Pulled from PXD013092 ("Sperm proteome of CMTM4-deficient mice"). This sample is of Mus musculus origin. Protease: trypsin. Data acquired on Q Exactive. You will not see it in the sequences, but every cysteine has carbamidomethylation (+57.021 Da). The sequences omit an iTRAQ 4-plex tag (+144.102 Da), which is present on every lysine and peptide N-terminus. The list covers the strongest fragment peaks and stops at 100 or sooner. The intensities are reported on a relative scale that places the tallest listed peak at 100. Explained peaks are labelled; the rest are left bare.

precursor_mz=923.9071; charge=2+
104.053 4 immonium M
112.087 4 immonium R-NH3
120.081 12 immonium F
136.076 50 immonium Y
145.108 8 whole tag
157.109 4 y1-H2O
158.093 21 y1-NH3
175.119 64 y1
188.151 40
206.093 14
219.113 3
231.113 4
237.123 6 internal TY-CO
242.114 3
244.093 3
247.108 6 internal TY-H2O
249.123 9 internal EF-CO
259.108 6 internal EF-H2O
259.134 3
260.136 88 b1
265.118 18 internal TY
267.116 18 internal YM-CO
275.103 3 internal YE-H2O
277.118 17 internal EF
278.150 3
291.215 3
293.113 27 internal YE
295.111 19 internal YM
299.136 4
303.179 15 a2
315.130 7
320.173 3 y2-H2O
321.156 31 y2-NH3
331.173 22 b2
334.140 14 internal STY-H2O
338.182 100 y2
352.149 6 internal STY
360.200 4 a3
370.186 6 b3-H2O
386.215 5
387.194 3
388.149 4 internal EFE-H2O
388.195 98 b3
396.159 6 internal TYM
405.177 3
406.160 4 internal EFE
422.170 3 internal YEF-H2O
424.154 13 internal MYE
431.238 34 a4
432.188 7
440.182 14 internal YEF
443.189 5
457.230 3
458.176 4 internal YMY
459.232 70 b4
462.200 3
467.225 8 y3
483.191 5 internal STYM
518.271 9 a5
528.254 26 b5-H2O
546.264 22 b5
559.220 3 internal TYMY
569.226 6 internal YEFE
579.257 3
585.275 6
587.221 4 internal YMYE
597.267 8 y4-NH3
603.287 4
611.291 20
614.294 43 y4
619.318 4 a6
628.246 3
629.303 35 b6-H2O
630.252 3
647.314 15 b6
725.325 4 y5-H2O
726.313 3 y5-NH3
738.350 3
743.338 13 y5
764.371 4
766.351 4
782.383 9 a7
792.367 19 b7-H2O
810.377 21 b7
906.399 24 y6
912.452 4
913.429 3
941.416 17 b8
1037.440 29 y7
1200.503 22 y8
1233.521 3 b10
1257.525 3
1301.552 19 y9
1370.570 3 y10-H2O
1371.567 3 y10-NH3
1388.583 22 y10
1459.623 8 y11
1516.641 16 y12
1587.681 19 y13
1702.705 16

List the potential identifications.
DAGASTYMYEFEYR (99%)